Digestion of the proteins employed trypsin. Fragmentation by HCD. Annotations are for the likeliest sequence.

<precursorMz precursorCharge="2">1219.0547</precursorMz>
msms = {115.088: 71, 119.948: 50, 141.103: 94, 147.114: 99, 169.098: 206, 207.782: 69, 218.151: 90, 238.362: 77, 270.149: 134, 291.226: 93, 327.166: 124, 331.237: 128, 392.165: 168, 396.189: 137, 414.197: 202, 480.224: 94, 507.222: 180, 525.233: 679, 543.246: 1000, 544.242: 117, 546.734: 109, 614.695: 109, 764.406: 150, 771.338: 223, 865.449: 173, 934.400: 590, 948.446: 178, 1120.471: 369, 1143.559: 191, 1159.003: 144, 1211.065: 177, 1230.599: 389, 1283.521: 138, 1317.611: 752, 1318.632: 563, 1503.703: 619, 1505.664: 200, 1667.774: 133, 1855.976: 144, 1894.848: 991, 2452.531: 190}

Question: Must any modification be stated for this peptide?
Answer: No, nothing to report.

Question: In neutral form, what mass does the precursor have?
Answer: Neutral mass = 2 × (m/z − 1.00728) = 2436.095 Da.

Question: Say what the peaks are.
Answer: [(147.114, "y1 +K"), (218.151, "y2 +A"), (331.237, "y3 +L"), (764.406, "y7"), (865.449, "y8 +T"), (1143.559, "y10 +FM"), (1230.599, "y11 +S"), (1317.611, "y12 +S"), (1503.703, "y13 +W"), (1894.848, "y16 +PMY"), (169.098, "b2 +PA"), (270.149, "b3 +T"), (327.166, "b4 +G"), (414.197, "b5 +S"), (543.246, "b6 +E"), (771.338, "b8 +PM"), (934.400, "b9 +Y"), (1120.471, "b10 +W"), (396.189, "b5-H2O"), (525.233, "b6-H2O"), (141.103, "a2"), (392.165, "int. PMY")]

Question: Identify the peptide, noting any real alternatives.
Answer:
1. PATGSEPMYWSSFMTSSMQLAK (0.99)

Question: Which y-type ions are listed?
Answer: y1, y2, y3, y7, y8, y10, y11, y12, y13 and y16.

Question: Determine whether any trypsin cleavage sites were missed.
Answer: The peptide contains none.

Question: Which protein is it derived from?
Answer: Autophagy-related protein 2 homolog B (ATG2B, Q96BY7), residues 108 to 129.